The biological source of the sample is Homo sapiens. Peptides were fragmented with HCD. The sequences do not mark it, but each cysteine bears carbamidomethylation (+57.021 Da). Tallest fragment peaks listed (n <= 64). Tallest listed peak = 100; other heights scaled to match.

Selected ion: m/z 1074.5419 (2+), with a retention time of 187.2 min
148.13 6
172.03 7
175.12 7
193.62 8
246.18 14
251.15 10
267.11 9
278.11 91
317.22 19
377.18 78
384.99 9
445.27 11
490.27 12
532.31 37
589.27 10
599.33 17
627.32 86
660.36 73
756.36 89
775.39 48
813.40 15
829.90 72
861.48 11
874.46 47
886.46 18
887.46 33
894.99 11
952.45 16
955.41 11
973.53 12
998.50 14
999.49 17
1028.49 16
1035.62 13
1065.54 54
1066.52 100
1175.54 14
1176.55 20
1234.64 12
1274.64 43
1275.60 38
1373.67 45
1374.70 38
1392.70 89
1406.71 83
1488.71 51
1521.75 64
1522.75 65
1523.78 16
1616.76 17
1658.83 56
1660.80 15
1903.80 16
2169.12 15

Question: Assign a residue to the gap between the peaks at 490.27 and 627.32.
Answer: Here the gap is 137.05, a match for histidine (H) with its residue mass of 137.06.

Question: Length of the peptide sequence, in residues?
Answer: It has 19 residues.

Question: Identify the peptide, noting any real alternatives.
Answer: YNVLHEGTNFVVDQSQAVK [very strong]

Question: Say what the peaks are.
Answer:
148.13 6 n/a
172.03 7 n/a
175.12 7 n/a
193.62 8 n/a
246.18 14 y2
251.15 10 int LH
267.11 9 int HE
278.11 91 b2
317.22 19 y3
377.18 78 b3
384.99 9 n/a
445.27 11 y4
490.27 12 b4
532.31 37 y5
589.27 10 n/a
599.33 17 a5
627.32 86 b5
660.36 73 y6
756.36 89 b6
775.39 48 y7
813.40 15 b7
829.90 72 y15^2
861.48 11 n/a
874.46 47 y8
886.46 18 y16^2
887.46 33 n/a
894.99 11 n/a
952.45 16 n/a
955.41 11 n/a
973.53 12 y9
998.50 14 n/a
999.49 17 n/a
1028.49 16 b9
1035.62 13 n/a
1065.54 54 prec-18^2
1066.52 100 n/a
1175.54 14 b10
1176.55 20 n/a
1234.64 12 y11
1274.64 43 b11
1275.60 38 n/a
1373.67 45 b12
1374.70 38 y13-18
1392.70 89 y13
1406.71 83 n/a
1488.71 51 b13
1521.75 64 y14
1522.75 65 y14 isotope
1523.78 16 n/a
1616.76 17 b14
1658.83 56 y15
1660.80 15 n/a
1903.80 16 n/a
2169.12 15 n/a

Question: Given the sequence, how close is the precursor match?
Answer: Compared with the calculated m/z (1074.5396), the error amounts to +2.1 ppm.